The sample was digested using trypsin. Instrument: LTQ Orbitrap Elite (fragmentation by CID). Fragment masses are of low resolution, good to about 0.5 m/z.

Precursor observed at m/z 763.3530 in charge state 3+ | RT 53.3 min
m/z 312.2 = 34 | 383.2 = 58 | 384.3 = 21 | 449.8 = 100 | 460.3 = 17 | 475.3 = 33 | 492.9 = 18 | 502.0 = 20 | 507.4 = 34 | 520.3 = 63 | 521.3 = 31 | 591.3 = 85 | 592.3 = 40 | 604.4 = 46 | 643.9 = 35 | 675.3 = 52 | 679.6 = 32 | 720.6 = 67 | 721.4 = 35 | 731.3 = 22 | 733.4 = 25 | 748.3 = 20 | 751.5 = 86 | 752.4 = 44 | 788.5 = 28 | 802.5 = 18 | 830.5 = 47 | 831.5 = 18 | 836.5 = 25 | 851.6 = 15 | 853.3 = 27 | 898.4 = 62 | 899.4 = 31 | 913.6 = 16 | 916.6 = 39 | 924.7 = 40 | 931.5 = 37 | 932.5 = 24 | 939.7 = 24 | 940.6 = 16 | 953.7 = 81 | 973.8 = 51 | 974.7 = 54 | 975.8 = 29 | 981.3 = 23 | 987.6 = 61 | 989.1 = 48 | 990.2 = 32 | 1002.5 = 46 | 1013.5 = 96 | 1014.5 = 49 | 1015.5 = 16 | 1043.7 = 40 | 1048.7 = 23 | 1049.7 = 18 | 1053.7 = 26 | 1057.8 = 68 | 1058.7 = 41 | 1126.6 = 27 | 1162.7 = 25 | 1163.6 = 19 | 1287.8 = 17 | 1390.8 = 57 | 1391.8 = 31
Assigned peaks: 449.8: y7 2+; 1013.5: y8; 751.5: y6; 591.3: y5; 953.7: b17 2+; 1057.8: b19 2+; 720.6: y19 3+; 520.3: y4; 898.4: y7; 383.2: y3; 1390.8: b13; 973.8: y17 2+; 1014.5: y8 13C; 989.1: b18 2+; 830.5: b8; 1002.5: b10; 752.4: y6 13C; 592.3: y5 13C; 931.5: b9; 643.9: y10 2+; 312.2: y2; 507.4: y8 2+; 679.6: y11 2+; 899.4: y7 13C; 1391.8: b13 13C; 1126.6: y9; 733.4: y6-H2O; 932.5: b9 13C; 1048.7: b19-H2O 2+; 731.3: b7; 384.3: y3 13C; 502.0: b10 2+; 831.5: b8 13C; 492.9: b10-H2O 2+; 802.5: a8; 851.6: y15 2+
Possible peptides:
1. EGRPFSGVTAC[+57.0215]LDFC[+57.0215]AHAHR, probability 99%
Modifications: carbamidomethylation on C11 and carbamidomethylation on C15 | Elemental formula: C97H146N32O29S2 | Monoisotopic mass: 2287.0375 Da | Mass error: -0.1 ppm | Intensity explained: 65% | Residues the ladder does not order: G2-R3, P4-F5, S6-G7